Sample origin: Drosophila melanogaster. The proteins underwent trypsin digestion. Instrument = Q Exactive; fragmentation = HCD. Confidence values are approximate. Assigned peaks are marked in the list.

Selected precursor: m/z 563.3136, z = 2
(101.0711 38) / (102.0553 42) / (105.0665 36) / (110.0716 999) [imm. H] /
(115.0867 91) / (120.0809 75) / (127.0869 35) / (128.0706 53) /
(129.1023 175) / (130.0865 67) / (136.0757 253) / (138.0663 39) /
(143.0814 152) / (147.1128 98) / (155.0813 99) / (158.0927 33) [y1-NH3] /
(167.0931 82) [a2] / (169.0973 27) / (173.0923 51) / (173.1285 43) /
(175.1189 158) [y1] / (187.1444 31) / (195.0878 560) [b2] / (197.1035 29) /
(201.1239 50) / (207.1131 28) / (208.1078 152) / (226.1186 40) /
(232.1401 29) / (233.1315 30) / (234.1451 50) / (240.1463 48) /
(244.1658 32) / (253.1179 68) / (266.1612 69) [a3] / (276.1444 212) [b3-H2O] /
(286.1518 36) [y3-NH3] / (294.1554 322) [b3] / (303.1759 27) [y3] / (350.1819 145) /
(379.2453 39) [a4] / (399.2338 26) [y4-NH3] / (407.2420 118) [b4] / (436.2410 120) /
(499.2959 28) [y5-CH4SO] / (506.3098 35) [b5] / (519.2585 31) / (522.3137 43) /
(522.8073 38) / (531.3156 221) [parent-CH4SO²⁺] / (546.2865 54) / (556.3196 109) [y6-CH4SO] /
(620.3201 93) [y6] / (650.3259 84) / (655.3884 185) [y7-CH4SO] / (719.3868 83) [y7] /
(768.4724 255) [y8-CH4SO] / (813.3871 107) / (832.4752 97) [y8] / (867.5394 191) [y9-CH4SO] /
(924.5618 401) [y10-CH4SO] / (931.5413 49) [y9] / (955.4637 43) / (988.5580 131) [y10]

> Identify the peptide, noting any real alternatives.
HGVIVGM[Oxidation]IGAR (99%)

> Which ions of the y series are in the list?
y1, y3, y6, y7, y8, y9 and y10.

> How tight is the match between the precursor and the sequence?
Using the theoretical m/z of 563.3135, one obtains an error of +0.2 ppm.

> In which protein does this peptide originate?
ADP-ribosylarginine hydrolase CG2909 (CG2909, Q9W2W5), residues 214 to 224.

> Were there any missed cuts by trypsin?
Count: 0.